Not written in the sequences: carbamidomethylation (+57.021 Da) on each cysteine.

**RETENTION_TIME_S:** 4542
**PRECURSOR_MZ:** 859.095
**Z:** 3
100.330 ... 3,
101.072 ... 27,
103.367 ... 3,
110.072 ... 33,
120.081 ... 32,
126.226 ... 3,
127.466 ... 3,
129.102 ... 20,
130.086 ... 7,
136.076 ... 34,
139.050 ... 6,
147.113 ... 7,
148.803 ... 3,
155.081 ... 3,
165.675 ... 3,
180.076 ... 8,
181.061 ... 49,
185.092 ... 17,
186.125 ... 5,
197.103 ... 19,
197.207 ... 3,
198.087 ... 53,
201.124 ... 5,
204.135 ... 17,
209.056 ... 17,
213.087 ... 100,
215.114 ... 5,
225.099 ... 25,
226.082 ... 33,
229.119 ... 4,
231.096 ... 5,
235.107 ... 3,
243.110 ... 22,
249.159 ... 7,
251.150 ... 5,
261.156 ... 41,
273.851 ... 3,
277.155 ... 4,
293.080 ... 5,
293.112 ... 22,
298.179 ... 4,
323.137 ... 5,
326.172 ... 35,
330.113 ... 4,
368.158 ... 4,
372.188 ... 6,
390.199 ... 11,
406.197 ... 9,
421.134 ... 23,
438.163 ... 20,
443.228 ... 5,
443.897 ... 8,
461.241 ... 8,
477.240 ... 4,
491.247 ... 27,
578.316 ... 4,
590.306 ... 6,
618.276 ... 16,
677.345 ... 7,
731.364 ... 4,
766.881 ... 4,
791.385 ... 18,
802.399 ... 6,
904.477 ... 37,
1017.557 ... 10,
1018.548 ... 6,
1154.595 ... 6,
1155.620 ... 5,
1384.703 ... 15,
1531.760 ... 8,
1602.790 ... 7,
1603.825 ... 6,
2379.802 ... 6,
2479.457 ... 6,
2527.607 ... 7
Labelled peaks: 101.072 -> a1 | 110.072 -> imm(H) | 120.081 -> imm(F) | 129.102 -> y1-H2O | 130.086 -> y1-NH3 | 136.076 -> imm(Y) | 147.113 -> y1 | 185.092 -> int PD-CO | 186.125 -> y2-H2O | 201.124 -> int VT | 204.135 -> y2 | 213.087 -> int PD | 215.114 -> a2 | 225.099 -> b2-H2O | 226.082 -> b2-NH3 | 229.119 -> int DL | 231.096 -> int TE | 243.110 -> b2 | 249.159 -> int LY-CO | 251.150 -> int HL | 261.156 -> y3 | 277.155 -> int LY | 293.112 -> int YE | 323.137 -> b3-NH3 | 326.172 -> int PDL | 368.158 -> int TEH | 372.188 -> y4-H2O | 390.199 -> y4 | 406.197 -> int LYE | 438.163 -> b4-NH3 | 461.241 -> int EIAF | 491.247 -> y5 | 590.306 -> y6 | 618.276 -> int PDLYE | 677.345 -> y7 | 731.364 -> int PDLYEI | 791.385 -> y8 | 904.477 -> y9 | 1017.557 -> y10 | 1154.595 -> y11 | 1384.703 -> y13 | 1531.760 -> y14 | 1602.790 -> y15
Match: QNPDLYEIAFTEHLLNSVTEGGK
Match confidence: 0.99
PTMs: none
Monoisotopic mass: 2574.2602 Da
Share of listed intensity explained: 72%
Bonds covered: 15 of 22
Observed mass: 2574.263 Da

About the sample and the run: Experimental condition: material: cell pellet. Cleaved with trypsin. The data come from Q Exactive.